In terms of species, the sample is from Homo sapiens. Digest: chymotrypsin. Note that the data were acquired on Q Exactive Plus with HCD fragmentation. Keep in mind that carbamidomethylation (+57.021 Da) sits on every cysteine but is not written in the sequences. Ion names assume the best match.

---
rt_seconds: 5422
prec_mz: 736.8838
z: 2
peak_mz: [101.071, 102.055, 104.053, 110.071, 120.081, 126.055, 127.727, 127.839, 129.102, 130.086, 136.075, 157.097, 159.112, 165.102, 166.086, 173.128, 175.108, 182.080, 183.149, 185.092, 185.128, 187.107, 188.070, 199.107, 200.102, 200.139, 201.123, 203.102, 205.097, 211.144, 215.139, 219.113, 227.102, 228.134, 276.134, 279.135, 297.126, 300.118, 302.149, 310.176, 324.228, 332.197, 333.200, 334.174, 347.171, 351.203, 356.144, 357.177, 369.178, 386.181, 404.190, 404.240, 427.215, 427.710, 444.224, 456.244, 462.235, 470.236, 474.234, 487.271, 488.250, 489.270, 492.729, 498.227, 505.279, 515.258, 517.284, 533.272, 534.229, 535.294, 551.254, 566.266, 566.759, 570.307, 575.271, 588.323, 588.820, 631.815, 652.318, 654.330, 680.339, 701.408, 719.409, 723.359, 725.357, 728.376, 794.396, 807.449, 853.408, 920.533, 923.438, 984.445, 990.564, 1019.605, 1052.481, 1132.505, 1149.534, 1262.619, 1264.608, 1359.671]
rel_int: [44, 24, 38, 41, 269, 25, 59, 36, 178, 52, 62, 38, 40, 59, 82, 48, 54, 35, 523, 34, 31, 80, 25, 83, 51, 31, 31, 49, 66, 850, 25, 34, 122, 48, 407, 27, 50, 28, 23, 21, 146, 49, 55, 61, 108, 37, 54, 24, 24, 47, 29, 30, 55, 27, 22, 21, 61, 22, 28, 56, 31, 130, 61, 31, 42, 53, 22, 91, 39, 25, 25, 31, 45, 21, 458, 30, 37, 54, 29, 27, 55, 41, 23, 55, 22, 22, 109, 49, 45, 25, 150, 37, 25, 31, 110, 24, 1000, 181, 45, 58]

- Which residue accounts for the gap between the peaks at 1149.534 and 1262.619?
  The interval measures 113.085 and matches leucine or isoleucine (L/I), residue mass 113.084.

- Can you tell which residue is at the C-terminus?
  Phenylalanine, symbol F.

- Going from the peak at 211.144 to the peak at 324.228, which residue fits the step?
  The peaks are 113.084 apart, matching leucine or isoleucine (L/I) with residue mass 113.084.

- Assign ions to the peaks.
  166.086 → y1
297.126 → y2
652.318 → y5
723.359 → y6
794.396 → y7
923.438 → y8
1052.481 → y9
1149.534 → y10
575.271 → y10^2
1262.619 → y11
631.815 → y11^2
1359.671 → y12
680.339 → y12^2
211.144 → b2
324.228 → b3
489.270 → b9^2
588.820 → b11^2
1132.505 → y10-17
566.266 → y10-18^2
566.759 → y10-17^2
183.149 → a2
199.107 → int. PE-28
200.102 → int. AQ
227.102 → int. PE
356.144 → int. PEE
101.071 → immonium Q
102.055 → immonium E
104.053 → immonium M
120.081 → immonium F

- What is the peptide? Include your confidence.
  * IPLPEEAARAQMF (firm)

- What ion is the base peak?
  That's y10 at m/z 1149.534, in other words the last 10 residues (PEEAARAQMF), charge 1+.

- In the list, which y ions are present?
  y1, y2, y5, y6, y7, y8, y9, y10, y11 and y12.

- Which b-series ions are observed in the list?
  b2, b3, b9 and b11.

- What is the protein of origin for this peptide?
  Vacuolar protein sorting-associated protein 4A (VPS4A, Q9UN37), residues 291 to 303.